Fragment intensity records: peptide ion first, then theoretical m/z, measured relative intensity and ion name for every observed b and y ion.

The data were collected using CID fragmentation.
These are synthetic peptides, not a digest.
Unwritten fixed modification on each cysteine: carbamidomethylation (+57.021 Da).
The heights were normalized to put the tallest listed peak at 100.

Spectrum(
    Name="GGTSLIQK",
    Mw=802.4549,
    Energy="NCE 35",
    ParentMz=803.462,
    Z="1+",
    productMz=[275.171, 303.130, 388.255, 416.214, 501.340, 529.298, 588.372, 657.357, 689.419, 746.441],
    intensity=[45, 2, 100, 58, 66, 65, 35, 42, 23, 3],
    annotation=["y2", "b4", "y3", "b5", "y4", "b6", "y5", "b7", "y6", "y7"]
)

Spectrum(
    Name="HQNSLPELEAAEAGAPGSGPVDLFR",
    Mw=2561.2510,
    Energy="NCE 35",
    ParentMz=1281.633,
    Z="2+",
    productMz=[435.271, 550.298, 580.284, 746.420, 803.441, 806.379, 890.473, 919.463, 947.495, 1044.547, 1048.506, 1115.584, 1119.543, 1121.043, 1172.606, 1190.580, 1213.103, 1243.643, 1319.623, 1372.686, 1390.660, 1443.723, 1447.681, 1514.760, 1518.718, 1615.771, 1643.802, 1672.792, 1756.886, 1759.825, 1816.846, 1885.929, 1982.982],
    intensity=[13, 3, 9, 4, 9, 4, 5, 5, 4, 100, 10, 11, 8, 4, 30, 11, 2, 29, 15, 16, 16, 14, 7, 23, 51, 1, 12, 2, 9, 3, 1, 2, 53],
    annotation=["y3", "y4", "b5", "y6", "y7", "b7", "y8", "b8", "y9", "y10", "b9", "y11", "b10", "b23++", "y12", "b11", "y24++", "y13", "b12", "y14", "b13", "y15", "b14", "y16", "b15", "b16", "y17", "b17", "y18", "b18", "b19", "y19", "y20"]
)

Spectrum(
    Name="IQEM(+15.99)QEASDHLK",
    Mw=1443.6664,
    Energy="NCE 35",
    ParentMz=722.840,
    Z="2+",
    productMz=[242.150, 260.197, 371.193, 397.256, 464.230, 512.283, 518.228, 537.748, 593.246, 599.315, 602.269, 646.286, 649.788, 666.298, 670.352, 775.329, 799.394, 846.366, 927.453, 933.398, 1048.425, 1074.488, 1185.484, 1203.531, 1298.568],
    intensity=[20, 8, 17, 20, 3, 20, 10, 6, 48, 45, 49, 10, 17, 38, 58, 17, 32, 15, 34, 4, 18, 39, 38, 100, 23],
    annotation=["b2", "y2", "b3", "y3", "y8++", "y4", "b4", "y9++", "b10++", "y5", "y10++", "b5", "b11++", "y11++", "y6", "b6", "y7", "b7", "y8", "b8", "b9", "y9", "b10", "y10", "b11"]
)

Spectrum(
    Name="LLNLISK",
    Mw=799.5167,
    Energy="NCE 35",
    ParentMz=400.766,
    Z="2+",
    productMz=[227.175, 234.145, 341.218, 347.229, 454.302, 460.313, 567.386, 574.356, 687.440],
    intensity=[25, 5, 4, 5, 4, 6, 3, 100, 11],
    annotation=["b2", "y2", "b3", "y3", "b4", "y4", "b5", "y5", "y6"]
)

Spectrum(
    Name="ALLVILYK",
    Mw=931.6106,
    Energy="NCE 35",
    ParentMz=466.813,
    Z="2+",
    productMz=[185.128, 298.213, 310.176, 374.752, 397.281, 423.260, 431.294, 510.365, 536.344, 623.449, 635.413, 748.497, 786.512],
    intensity=[27, 15, 9, 11, 10, 6, 2, 4, 15, 8, 30, 100, 4],
    annotation=["b2", "b3", "y2", "y6++", "b4", "y3", "y7++", "b5", "y4", "b6", "y5", "y6", "b7"]
)

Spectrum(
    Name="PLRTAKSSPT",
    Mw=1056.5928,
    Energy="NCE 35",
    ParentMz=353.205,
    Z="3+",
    productMz=[120.066, 217.118, 234.650, 270.169, 304.150, 334.216, 367.245, 377.732, 421.248, 424.235, 468.293, 469.775, 480.777, 539.330, 667.425],
    intensity=[5, 18, 3, 3, 92, 10, 3, 10, 100, 15, 3, 36, 64, 5, 3],
    annotation=["y1", "y2", "b4++", "b5++", "y3", "b6++", "b3", "b7++", "b8++", "y8++", "b4", "b9++", "y9++", "b5", "b6"]
)

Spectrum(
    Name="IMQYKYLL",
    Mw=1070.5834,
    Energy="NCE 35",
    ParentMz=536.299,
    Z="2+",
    productMz=[245.186, 373.190, 408.249, 414.237, 470.752, 479.757, 664.349, 699.408, 827.466, 940.496, 958.507],
    intensity=[28, 18, 3, 26, 26, 15, 4, 40, 100, 40, 6],
    annotation=["y2", "b3", "y3", "y6++", "b7++", "y7++", "b5", "y5", "y6", "b7", "y7"]
)

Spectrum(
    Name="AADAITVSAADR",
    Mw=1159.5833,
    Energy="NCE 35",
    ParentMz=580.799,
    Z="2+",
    productMz=[175.119, 258.108, 290.146, 329.146, 361.183, 432.220, 442.230, 509.762, 519.252, 543.277, 545.280, 618.321, 642.346, 719.368, 729.378, 800.415, 832.452, 871.452, 903.489, 986.479, 1018.516],
    intensity=[2, 6, 7, 15, 13, 26, 40, 4, 66, 16, 3, 32, 23, 100, 14, 5, 20, 5, 3, 3, 4],
    annotation=["y1", "b3", "y2", "b4", "y3", "y4", "b5", "y10++", "y5", "b6", "y11++", "y6", "b7", "y7", "b8", "b9", "y8", "b10", "y9", "b11", "y10"]
)

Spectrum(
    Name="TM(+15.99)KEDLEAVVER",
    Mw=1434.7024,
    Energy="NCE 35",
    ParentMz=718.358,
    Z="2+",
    productMz=[249.090, 304.162, 367.673, 377.185, 403.230, 432.194, 502.298, 506.228, 517.247, 566.781, 573.336, 594.317, 621.255, 631.303, 667.835, 702.378, 734.339, 815.462, 863.382, 930.489, 934.419, 1033.487, 1059.532, 1132.555, 1187.627, 1261.598],
    intensity=[8, 24, 21, 5, 32, 3, 24, 16, 5, 3, 37, 100, 21, 3, 24, 32, 8, 34, 11, 68, 8, 24, 76, 16, 47, 21],
    annotation=["b2", "y2", "b6++", "b3", "y3", "b7++", "y4", "b4", "b9++", "b10++", "y5", "y10++", "b5", "b11++", "y11++", "y6", "b6", "y7", "b7", "y8", "b8", "b9", "y9", "b10", "y10", "b11"]
)

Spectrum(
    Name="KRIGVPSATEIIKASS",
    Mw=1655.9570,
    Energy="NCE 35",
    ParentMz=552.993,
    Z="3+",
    productMz=[193.082, 199.647, 228.158, 253.153, 285.203, 309.695, 326.219, 369.735, 374.216, 392.214, 398.287, 405.253, 424.740, 455.777, 460.258, 503.774, 505.298, 520.298, 554.377, 576.840, 618.382, 630.346, 633.382, 651.430, 686.888, 697.430, 732.948, 738.462, 747.425, 764.938, 776.464, 809.499, 848.472, 910.547, 919.509, 1006.542, 1039.589],
    intensity=[5, 5, 7, 2, 5, 2, 10, 10, 7, 37, 7, 44, 17, 73, 10, 20, 80, 100, 5, 54, 85, 7, 63, 7, 10, 29, 37, 10, 54, 73, 90, 29, 27, 5, 7, 5, 2],
    annotation=["y2", "b3++", "b4++", "y5++", "b2", "y6++", "b6++", "b7++", "y7++", "y4", "b3", "b8++", "y8++", "b9++", "y9++", "y10++", "y5", "b10++", "b5", "b11++", "y6", "y13++", "b12++", "b6", "y14++", "b13++", "b14++", "b7", "y7", "y15++", "b15++", "b8", "y8", "b9", "y9", "y10", "b10"]
)

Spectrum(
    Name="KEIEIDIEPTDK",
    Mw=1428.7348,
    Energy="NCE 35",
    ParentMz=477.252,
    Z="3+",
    productMz=[147.113, 230.624, 258.145, 262.140, 295.145, 307.181, 351.687, 363.187, 364.695, 371.229, 409.201, 421.237, 460.240, 465.743, 485.758, 500.271, 530.264, 584.808, 589.283, 613.356, 642.322, 651.327, 702.367, 728.383, 817.394, 841.467, 970.509],
    intensity=[2, 22, 1, 4, 5, 3, 39, 3, 22, 6, 17, 26, 100, 7, 19, 24, 2, 1, 52, 24, 3, 3, 17, 56, 8, 13, 6],
    annotation=["y1", "y4++", "b2", "y2", "y5++", "b5++", "y6++", "y3", "b6++", "b3", "y7++", "b7++", "y4", "y8++", "b8++", "b4", "y9++", "b10++", "y5", "b5", "b11++", "y11++", "y6", "b6", "y7", "b7", "b8"]
)